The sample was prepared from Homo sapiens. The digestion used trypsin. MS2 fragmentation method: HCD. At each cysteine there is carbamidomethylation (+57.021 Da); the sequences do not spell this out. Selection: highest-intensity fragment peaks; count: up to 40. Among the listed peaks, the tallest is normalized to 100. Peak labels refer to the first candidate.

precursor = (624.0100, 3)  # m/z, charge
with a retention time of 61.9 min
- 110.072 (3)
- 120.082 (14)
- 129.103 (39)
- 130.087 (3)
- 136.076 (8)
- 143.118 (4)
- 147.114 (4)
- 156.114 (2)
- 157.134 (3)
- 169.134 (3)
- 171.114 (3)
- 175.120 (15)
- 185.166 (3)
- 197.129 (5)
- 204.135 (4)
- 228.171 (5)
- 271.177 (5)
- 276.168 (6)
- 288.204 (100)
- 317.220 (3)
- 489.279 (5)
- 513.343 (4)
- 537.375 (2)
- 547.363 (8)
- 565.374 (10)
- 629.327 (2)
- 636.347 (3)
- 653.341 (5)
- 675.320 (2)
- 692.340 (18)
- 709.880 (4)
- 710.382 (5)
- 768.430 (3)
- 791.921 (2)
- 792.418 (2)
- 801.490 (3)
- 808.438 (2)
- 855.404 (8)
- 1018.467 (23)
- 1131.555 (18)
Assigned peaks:
  136.08 imm Y
  175.12 y1
  197.13 a2
  228.17 VK internal
  271.18 y2-NH3
  288.20 y2
  537.38 a5
  547.36 b5-H2O
  565.37 b5
  629.33 y5
  653.34 y10^2+
  692.34 PPRPED internal
  709.88 y11^2+
  710.38 y11^2+ 13C
  791.92 b13^2+
  792.42 b13^2+ 13C
Candidate: (pyro)-QLVKLYYPPRPEDLR
Match probability: 90%
Formula: C88H136N22O23
Monoisotopic mass: 1869.0149 Da
Precursor error: -3.6 ppm
Cleavages seen: 5 of 14
Source protein: Probable bifunctional dTTP/UTP pyrophosphatase/methyltransferase protein (ASMTL, O95671)
Residues: 207-221
Species: Homo sapiens
Residues the ladder does not order: Q1-K4, Y6-R10, P11-D13